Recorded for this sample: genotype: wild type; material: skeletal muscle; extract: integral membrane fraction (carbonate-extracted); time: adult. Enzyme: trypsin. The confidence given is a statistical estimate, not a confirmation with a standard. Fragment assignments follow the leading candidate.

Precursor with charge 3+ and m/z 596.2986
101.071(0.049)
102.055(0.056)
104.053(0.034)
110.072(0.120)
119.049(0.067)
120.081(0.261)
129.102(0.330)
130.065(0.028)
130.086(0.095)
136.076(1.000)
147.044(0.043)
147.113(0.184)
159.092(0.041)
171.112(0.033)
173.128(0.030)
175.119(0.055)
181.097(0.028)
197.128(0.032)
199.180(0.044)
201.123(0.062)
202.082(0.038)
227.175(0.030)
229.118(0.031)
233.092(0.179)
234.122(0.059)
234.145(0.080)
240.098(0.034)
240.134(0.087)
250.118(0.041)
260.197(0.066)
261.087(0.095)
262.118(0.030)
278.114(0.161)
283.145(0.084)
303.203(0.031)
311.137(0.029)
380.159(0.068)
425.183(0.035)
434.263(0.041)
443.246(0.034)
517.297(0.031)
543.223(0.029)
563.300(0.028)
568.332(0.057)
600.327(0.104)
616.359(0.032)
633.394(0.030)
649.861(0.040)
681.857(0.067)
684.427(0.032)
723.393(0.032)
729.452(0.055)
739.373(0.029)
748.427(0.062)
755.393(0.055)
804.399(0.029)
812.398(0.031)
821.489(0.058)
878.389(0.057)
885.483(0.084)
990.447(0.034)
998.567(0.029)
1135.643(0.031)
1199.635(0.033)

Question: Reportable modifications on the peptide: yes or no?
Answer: Yes. Present: oxidation on M11.

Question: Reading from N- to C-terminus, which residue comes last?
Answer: Lysine (K)

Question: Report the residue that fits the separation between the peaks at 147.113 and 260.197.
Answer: Observed 113.084, residue mass 113.084, matched to leucine or isoleucine (L/I).

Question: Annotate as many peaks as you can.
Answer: {"y1 +K": 147.113, "y2 +L": 260.197, "y5 +IM(+15.99)L": 633.394, "y6 +D": 748.427, "y7 +H": 885.483, "y7^2": 443.246, "y8 +L": 998.567, "y10 +SN": 1199.635, "y10^2": 600.327, "y11^2 +Y": 681.857, "y12^2 +F": 755.393, "b2 +YN": 278.114, "b3 +F": 425.183, "y1-H2O": 129.102, "y1-NH3": 130.086, "y6-CH4SO": 684.427, "y7-CH4SO": 821.489, "y10-CH4SO": 1135.643, "y11-CH4SO^2": 649.861, "y12-CH4SO^2": 723.393, "b2-NH3": 261.087, "a2": 250.118, "int LL-CO": 199.180, "int DI-CO": 201.123, "int SN": 202.082, "int LL": 227.175, "int DI": 229.118, "int NF-CO": 234.122, "int NF": 262.118, "int FY-CO": 283.145, "int FY": 311.137, "immonium M": 104.053, "immonium H": 110.072, "immonium F": 120.081, "immonium Y": 136.076}

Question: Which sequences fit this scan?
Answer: YNFYSNLHDIM(+15.99)LLK
Est. probability: 99%

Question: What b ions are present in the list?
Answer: b2 and b3.